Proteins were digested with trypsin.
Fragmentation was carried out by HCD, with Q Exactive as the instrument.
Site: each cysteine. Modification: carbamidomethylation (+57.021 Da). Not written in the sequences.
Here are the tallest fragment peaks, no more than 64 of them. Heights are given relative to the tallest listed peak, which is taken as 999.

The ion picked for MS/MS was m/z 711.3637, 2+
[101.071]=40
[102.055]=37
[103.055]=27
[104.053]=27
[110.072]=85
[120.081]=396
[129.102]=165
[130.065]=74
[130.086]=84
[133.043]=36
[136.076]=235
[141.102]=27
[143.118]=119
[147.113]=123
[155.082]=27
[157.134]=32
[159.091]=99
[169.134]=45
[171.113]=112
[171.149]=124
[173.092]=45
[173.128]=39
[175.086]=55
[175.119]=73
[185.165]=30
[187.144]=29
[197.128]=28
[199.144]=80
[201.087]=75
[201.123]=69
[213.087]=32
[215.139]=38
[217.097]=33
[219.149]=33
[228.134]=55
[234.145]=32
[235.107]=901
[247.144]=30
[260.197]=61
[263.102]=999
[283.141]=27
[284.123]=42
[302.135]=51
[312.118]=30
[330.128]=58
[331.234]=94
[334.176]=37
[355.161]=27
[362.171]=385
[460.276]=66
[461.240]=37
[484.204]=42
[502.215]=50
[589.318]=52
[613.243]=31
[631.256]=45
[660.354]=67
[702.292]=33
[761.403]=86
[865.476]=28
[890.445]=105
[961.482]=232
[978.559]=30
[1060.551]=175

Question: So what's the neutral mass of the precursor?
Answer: First m/z − 1.00728, then × 2: 1420.713 Da.

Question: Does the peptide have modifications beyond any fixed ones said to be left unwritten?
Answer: No modifications to list.

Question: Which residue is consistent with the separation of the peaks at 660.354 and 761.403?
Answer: With a residue mass of 101.048, threonine (T) matches the gap of 101.049.

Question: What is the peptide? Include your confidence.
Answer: DFVVAETAEEALK
Assignment confidence: 0.99
Lower-ranked matches: none found

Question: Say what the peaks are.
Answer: imm(E) at 102.055, imm(F) at 120.081, y1-H2O at 129.102, y1-NH3 at 130.086, VA-CO internal at 143.118, y1 at 147.113, TA-H2O internal at 155.082, VA internal at 171.113, VV-CO internal at 171.149, TA internal at 173.092, VV internal at 199.144, AE internal at 201.087, FV-CO internal at 219.149, a2 at 235.107, FV internal at 247.144, y2 at 260.197, b2 at 263.102, AET-H2O internal at 284.123, AET internal at 302.135, AEE-H2O internal at 312.118, AEE internal at 330.128, y3 at 331.234, a3 at 334.176, b3 at 362.171, y4 at 460.276, b4 at 461.240, y5 at 589.318, y6 at 660.354, y7 at 761.403, y8 at 890.445, y9 at 961.482, y10 at 1060.551

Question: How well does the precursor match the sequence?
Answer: That is an error of +3.0 ppm, since the calculated m/z is 711.3616.

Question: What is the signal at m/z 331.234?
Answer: m/z 331.234, ion y3, the last 3 residues (ALK), charge 1+.

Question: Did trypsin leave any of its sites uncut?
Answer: No missed cleavages.

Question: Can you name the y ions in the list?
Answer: y1, y2, y3, y4, y5, y6, y7, y8, y9 and y10.